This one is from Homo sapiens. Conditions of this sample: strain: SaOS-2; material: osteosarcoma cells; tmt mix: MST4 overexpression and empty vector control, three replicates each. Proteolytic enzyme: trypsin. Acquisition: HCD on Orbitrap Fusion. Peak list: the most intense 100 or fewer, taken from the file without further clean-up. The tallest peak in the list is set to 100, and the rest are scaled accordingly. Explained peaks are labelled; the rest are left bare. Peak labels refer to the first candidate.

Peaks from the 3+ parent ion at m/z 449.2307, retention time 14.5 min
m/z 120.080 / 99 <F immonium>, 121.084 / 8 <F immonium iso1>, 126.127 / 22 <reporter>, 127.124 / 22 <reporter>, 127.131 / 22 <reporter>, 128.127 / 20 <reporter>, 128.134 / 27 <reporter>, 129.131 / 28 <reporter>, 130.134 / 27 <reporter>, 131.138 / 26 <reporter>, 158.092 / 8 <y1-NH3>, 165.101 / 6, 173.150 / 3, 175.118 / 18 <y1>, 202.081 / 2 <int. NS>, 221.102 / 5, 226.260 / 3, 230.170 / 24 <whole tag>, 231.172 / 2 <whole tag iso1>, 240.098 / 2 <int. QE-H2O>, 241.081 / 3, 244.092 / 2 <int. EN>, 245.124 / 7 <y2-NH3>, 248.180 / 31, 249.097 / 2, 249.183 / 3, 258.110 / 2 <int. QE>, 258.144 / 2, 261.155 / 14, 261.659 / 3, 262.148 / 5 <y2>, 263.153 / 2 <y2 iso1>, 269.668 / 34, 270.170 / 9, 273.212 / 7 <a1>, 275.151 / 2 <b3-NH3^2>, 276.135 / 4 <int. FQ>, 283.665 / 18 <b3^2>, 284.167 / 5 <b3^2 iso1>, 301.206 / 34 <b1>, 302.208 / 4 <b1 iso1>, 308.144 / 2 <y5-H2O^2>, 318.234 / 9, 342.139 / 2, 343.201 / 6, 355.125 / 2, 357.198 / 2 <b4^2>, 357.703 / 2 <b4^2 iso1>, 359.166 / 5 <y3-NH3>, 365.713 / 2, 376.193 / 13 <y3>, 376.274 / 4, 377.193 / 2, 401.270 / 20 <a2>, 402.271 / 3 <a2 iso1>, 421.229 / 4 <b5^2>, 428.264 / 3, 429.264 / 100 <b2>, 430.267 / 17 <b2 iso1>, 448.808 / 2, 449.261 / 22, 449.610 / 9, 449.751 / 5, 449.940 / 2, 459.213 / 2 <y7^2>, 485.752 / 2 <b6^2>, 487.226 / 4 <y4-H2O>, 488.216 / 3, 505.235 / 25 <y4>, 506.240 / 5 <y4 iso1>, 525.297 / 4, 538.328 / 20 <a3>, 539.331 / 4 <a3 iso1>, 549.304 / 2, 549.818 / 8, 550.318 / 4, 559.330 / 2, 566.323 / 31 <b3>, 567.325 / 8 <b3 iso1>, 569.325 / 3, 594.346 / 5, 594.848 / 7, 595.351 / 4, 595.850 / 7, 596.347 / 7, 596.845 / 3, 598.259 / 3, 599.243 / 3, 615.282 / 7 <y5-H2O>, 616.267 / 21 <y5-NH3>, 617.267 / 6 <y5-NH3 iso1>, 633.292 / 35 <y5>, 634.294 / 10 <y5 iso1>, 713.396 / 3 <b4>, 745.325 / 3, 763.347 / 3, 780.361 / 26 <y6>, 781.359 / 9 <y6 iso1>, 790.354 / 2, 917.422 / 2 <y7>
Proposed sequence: (tmt)-AQHFQENSR
Certainty: 0.99
Monoisotopic mass: 1344.6738 Da
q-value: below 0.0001
Protein: Propionyl-CoA carboxylase alpha chain, mitochondrial (PCCA, P05165)
Precursor neutral mass: 1344.670 Da
Order not fixed by the main ion series: none